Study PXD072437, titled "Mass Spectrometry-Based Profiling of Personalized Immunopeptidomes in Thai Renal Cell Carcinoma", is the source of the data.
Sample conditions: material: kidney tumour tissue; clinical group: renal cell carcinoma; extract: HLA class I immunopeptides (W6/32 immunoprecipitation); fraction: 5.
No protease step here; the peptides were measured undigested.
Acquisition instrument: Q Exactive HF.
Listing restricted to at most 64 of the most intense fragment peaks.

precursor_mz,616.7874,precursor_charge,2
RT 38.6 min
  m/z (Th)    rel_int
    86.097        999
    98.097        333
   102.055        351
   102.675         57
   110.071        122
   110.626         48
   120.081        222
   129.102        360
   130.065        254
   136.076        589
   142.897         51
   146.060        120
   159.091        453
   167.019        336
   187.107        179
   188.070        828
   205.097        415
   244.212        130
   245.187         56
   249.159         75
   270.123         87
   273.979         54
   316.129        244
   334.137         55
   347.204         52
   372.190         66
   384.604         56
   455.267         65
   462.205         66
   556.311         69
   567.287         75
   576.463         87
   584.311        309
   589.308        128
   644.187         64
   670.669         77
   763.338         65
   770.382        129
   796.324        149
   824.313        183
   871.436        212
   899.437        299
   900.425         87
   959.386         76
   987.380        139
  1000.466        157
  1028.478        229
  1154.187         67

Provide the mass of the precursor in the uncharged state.
That works out to 1231.560 Da: (m/z − 1.00728) × 2.

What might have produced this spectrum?
RIANEWEEW [99%]

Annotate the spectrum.
| m/z | ion |
|---|---|
| 86.097 | L/I immonium |
| 102.055 | E immonium |
| 159.091 | W immonium |
| 205.097 | y1 |
| 316.129 | y2-H2O |
| 334.137 | y2 |
| 455.267 | b4 |
| 567.287 | b5-NH3 |
| 584.311 | b5 |
| 770.382 | b6 |
| 871.436 | a7 |
| 899.437 | b7 |
| 1028.478 | b8 |

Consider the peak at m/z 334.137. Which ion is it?
What appears at m/z 334.137 is y2, namely the last 2 residues (EW), charge 1+.

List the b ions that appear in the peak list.
b4, b5, b6, b7 and b8.

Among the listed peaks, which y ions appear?
y1 and y2.